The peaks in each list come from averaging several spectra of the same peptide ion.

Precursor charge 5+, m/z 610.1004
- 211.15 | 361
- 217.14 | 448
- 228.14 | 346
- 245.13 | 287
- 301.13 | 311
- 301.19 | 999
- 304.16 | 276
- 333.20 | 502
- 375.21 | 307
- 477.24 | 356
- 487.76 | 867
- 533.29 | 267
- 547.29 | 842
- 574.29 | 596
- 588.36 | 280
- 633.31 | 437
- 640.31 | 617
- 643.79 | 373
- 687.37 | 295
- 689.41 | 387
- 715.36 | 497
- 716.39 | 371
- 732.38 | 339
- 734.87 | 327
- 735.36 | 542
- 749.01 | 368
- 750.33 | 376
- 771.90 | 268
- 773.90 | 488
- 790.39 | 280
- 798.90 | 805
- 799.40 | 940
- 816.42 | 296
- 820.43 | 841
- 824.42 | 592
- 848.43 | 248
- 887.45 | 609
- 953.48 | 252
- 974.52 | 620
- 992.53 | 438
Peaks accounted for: b_2 = 301.13, y_2 = 333.20, y_5 = 588.36, b_10++ = 643.79, y_6 = 689.41, y_12++ = 716.39, b_18+++ = 749.01, y_13++ = 773.90, y_14++ = 824.42
Candidates, best first: {"HYMFHTKPEDLTDSERQEITAALWK": "fairly high, 90%"}
Formula: C136H204N36O42S
Theoretical neutral mass: 3045.4655 Da
Matched intensity: 20%

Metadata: The specimen is from Escherichia coli. The fragments were produced by HCD.